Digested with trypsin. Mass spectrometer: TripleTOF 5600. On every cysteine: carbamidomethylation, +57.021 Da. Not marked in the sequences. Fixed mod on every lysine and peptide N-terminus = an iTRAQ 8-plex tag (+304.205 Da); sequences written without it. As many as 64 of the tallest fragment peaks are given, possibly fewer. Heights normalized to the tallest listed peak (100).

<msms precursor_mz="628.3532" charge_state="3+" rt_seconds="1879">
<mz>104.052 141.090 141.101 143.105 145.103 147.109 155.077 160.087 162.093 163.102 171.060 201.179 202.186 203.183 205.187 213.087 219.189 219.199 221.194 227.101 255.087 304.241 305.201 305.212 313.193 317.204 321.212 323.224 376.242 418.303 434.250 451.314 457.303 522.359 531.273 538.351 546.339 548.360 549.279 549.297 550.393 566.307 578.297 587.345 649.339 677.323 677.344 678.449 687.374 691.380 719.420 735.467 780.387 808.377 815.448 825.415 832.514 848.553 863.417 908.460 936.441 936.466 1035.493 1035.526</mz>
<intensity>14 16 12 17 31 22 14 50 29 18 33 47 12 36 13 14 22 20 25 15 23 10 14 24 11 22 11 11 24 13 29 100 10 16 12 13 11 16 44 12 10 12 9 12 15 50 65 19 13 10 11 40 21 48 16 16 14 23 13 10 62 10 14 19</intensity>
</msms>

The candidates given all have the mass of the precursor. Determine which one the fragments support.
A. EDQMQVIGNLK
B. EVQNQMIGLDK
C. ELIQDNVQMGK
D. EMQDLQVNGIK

Candidate A. The matched b and y ions number 11 for A, 2 for B, 2 for C and 5 for D.

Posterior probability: 0.99
Assignments: imm M (104.052), whole tag (305.212), b1 (434.250), y1 (451.314), b2-H2O (531.273), y7++ (538.351), b2 (549.279), a3 (649.339), b3 (677.344), y3 (678.449), y4 (735.467), a4 (780.387), b4 (808.377), y5 (848.553), b5 (936.441), b6 (1035.493)